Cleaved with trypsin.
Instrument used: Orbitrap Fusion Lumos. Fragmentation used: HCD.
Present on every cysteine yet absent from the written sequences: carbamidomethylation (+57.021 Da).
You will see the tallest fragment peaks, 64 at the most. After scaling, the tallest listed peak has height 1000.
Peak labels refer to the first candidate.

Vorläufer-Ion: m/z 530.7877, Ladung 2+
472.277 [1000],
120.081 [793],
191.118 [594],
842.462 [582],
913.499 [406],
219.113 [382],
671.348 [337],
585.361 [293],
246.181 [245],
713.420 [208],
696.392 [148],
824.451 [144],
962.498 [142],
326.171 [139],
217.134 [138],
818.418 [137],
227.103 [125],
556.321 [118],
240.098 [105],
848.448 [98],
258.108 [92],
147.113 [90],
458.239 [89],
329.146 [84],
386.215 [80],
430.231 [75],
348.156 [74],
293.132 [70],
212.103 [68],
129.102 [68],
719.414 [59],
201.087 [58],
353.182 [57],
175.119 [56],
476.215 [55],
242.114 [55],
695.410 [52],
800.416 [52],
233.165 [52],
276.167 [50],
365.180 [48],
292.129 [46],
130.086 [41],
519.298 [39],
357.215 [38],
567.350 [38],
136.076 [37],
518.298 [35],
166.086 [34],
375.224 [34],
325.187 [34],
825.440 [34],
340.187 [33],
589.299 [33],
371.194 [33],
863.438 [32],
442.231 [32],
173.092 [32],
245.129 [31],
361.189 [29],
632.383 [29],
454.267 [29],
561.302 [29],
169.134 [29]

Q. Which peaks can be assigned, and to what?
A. y1 147.113; y2 246.181; y3 375.224; y4 472.277; y5 585.361; y6 713.420; y6^2 357.215; y7 842.462; y8 913.499; b2 219.113; b3 348.156; b4 476.215; b5 589.299; y1-18 129.102; y1-17 130.086; y4-18 454.267; y5-18 567.350; y6-18 695.410; y6-17 696.392; y7-18 824.451; y7-17 825.440; a2 191.118; a5 561.302; int. AE-28 173.092; int. AE 201.087; int. PE 227.103; int. EQ-18 240.098; int. EQ 258.108; int. PEV 326.171; int. AEQ 329.146; int. LPE 340.187; int. EQL-18 353.182; int. EQL 371.194; int. AEQL 442.231; immonium F 120.081

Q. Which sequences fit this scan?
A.
1. FAEQLPEVK [firm, 99%]